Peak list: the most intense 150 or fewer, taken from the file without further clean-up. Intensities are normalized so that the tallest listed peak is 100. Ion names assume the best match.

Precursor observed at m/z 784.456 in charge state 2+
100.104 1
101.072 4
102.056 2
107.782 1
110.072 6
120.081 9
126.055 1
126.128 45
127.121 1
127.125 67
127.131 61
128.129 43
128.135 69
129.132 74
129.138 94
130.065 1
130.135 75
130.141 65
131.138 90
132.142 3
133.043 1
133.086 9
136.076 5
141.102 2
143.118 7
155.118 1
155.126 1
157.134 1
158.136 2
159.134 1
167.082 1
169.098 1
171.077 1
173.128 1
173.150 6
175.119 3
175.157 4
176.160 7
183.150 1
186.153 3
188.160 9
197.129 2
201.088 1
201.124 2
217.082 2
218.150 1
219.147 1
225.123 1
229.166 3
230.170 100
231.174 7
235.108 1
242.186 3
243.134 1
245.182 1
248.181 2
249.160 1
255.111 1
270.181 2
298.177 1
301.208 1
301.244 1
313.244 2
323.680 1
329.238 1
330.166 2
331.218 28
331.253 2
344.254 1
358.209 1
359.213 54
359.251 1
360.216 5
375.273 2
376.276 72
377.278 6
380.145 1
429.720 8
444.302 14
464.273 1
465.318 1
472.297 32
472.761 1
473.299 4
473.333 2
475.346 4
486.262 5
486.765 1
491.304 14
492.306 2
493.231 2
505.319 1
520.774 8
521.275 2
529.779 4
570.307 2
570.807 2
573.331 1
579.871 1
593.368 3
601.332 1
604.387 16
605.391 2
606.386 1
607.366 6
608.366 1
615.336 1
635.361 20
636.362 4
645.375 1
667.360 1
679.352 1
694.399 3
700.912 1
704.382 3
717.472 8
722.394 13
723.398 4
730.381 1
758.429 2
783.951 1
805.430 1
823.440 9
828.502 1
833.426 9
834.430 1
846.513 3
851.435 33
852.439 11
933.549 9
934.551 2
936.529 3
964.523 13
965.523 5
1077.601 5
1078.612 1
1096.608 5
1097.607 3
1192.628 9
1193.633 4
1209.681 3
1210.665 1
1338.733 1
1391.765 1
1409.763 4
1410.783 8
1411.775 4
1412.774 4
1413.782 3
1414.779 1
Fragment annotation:
y1 +K[+229.1629]	376.276
y2 +D	491.304
y3 +L	604.387
y4 +I	717.472
y5 +E	846.513
y6 +S	933.549
y7 +Y	1096.608
b1 +[+229.1629]-E	359.213
b2 +L	472.297
b3 +Y	635.361
b4 +S	722.394
b5 +E	851.435
b6 +I	964.523
b7 +L	1077.601
b8 +D	1192.628
y1-NH3	359.251
y5-H2O	828.502
b4-H2O	704.382
b5-H2O	833.426
a1	331.218
a2	444.302
a3	607.366
a4	694.399
a5	823.440
a6	936.529
int SE	217.082
int EI-H2O	225.123
int EI	243.134
int SEI	330.166
int YSE	380.145
int LYSE	493.231
Imm-E	102.056
Imm-Y	136.076
cleaved tag	230.170
reporter ion	126.128
reporter ion	127.121
reporter ion	127.125
reporter ion	127.131
reporter ion	128.129
reporter ion	128.135
reporter ion	129.132
reporter ion	129.138
reporter ion	130.135
reporter ion	130.141
reporter ion	131.138
reporter ion 13C	132.142
cleaved tag 13C	231.174
b1 13C	360.216
y1 13C	377.278
b2 13C	473.299
y2 13C	492.306
y3 13C	605.391
a3 13C	608.366
b3 13C	636.362
b4 13C	723.398
b5-H2O 13C	834.430
b5 13C	852.439
y6 13C	934.551
b6 13C	965.523
b7 13C	1078.612
y7 13C	1097.607
b8 13C	1193.633
Likeliest peptide: [+229.1629]-ELYSEILDK[+229.1629]
Probability: 99%
Alternatives: none
Modifications: a TMT 6/10/11-plex tag on the N-terminus and a TMT 6/10/11-plex tag on K9
Calculated mass: 1566.8911 Da
Backbone bonds with an ion: 8 of 8
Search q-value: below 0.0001
Taxon: Mus musculus
Observed mass: 1566.897 Da
Order not fixed by the main ion series: none

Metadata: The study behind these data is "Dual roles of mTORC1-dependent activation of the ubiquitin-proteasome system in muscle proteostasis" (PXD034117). Source species: Mus musculus. Experimental condition: material: skeletal muscle. Digestion: trypsin. What were the spectra measured on? Q Exactive HF.